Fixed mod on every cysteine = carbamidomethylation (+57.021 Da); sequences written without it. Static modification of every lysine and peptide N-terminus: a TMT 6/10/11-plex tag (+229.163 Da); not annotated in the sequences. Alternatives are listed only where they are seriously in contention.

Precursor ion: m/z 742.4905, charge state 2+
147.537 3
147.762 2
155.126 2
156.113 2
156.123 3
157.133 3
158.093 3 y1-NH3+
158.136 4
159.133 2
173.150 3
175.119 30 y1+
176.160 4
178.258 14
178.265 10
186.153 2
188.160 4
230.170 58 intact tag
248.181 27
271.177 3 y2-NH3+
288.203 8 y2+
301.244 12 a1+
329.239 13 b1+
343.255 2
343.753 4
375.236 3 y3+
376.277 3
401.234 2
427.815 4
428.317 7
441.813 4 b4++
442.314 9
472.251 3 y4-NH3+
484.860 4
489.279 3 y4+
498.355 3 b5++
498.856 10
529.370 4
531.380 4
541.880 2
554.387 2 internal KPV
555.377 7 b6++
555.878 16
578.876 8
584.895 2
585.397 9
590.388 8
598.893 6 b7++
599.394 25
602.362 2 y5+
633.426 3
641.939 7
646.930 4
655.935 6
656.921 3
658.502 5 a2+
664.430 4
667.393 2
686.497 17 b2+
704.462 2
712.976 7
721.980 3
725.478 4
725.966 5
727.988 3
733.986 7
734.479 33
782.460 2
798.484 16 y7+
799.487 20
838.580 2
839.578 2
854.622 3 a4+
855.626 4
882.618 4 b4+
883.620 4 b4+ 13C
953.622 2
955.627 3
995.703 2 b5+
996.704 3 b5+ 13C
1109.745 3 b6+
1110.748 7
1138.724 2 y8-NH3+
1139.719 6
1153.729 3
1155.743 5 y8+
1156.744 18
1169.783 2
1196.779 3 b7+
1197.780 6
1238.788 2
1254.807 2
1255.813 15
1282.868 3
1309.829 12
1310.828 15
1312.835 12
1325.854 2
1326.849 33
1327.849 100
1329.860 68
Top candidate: VKPVLNSIR
ID confidence: firm
Could also be: none in contention
Precursor error: +0.9 ppm
Cleavages seen: 7 of 8
Precursor neutral mass: 1482.966 Da
Order not fixed by the main ion series: P3-V4

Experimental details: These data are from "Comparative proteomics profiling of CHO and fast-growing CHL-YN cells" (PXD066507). Derived from Cricetulus griseus. Peptides were produced with trypsin as the protease. Mass spectrometer Orbitrap Fusion Lumos, fragmentation HCD.